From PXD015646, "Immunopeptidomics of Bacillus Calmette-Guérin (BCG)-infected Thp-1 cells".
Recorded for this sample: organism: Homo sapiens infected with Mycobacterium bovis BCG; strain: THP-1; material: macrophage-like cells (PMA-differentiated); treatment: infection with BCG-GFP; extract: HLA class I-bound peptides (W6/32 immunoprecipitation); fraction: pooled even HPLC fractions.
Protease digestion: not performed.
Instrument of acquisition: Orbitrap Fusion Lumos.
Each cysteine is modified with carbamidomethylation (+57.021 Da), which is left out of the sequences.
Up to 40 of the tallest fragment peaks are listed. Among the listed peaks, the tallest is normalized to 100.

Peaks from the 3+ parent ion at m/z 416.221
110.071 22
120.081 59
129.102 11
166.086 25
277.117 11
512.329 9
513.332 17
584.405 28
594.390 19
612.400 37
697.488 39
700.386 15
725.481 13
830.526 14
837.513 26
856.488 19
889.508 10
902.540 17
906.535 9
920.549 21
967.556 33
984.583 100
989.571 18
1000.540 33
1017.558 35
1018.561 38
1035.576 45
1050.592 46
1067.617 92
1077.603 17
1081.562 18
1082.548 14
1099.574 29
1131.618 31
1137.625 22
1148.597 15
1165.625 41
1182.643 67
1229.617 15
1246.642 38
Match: DM[Oxidation]KRHRIQF, 99%
Elemental formula: C53H87N19O14S
Monoisotopic mass: 1245.6401 Da
Intensity explained: 40%
Cleavages seen: 5 of 8
Protein: DNA topoisomerase 2-alpha (TOP2A, P11388)
Protein positions: 630-638
Assigned peaks: 166.086: y(1); 700.386: y(5); 856.488: y(6); 984.583: y(7); 1131.618: y(8); 1081.562: b(8); 277.117: y(2)-NH3; 967.556: y(7)-NH3; 1067.617: y(8)-CH4SO; 889.508: b(7)-CH4SO; 1246.642: precursor; 110.071: imm H; 120.081: imm F